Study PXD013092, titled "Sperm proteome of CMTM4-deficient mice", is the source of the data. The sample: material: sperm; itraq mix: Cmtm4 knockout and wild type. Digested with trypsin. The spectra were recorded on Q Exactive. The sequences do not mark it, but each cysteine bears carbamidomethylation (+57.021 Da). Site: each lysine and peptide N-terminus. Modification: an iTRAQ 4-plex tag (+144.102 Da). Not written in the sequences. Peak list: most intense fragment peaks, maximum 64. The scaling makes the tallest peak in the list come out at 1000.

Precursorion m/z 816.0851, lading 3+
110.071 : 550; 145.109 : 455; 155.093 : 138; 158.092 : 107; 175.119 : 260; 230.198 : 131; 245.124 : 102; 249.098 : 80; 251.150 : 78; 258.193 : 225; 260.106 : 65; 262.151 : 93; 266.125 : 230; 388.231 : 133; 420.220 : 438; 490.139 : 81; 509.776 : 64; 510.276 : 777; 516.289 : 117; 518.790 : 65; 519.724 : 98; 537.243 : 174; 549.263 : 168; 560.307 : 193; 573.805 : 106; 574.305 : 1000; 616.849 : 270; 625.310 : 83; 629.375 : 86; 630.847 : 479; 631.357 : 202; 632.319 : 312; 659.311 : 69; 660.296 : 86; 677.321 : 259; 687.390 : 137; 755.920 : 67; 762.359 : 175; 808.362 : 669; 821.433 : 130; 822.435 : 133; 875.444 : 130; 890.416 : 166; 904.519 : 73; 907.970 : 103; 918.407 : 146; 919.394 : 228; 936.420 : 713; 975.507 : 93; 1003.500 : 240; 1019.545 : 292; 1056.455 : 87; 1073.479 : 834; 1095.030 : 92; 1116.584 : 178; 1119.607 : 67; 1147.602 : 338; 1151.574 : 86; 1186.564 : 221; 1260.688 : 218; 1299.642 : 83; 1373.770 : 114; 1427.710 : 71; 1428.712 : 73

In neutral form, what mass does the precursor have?
(m/z − 1.00728) × 3 = 2445.233 Da.

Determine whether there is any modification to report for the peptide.
Negative.

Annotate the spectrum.
y1: 175.119
y2: 262.151
y4: 420.220
y5: 549.263
y6: 677.321
y7: 808.362
y8: 936.420
y9: 1073.479
y9++: 537.243
y10: 1186.564
y11: 1299.642
y12: 1427.710
y14++: 907.970
y17++: 1095.030
b1: 258.193
b4: 632.319
b5: 904.519
b6: 1019.545
b6++: 510.276
b7: 1147.602
b7++: 574.305
b8: 1260.688
b8++: 630.847
b9: 1373.770
b9++: 687.390
b10++: 755.920
y1-NH3: 158.092
y2-NH3: 245.124
y6-H2O: 659.311
y6-NH3: 660.296
y8-H2O: 918.407
y8-NH3: 919.394
y9-NH3: 1056.455
a1: 230.198
a7: 1119.607
IH internal: 251.150
MQ internal: 260.106
HQ internal: 266.125
DK internal: 388.231
QDK internal: 516.289
KDQL internal: 629.375
Imm-H: 110.071
tag ion: 145.109
y12 13C: 1428.712

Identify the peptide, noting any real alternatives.
- IMQDKDQLIHQMQEGTSR, probability 0.99

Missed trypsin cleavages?
Cleavage was missed after K5, for a total of 1.

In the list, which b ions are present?
b1, b4, b5, b6, b7, b8, b9 and b10.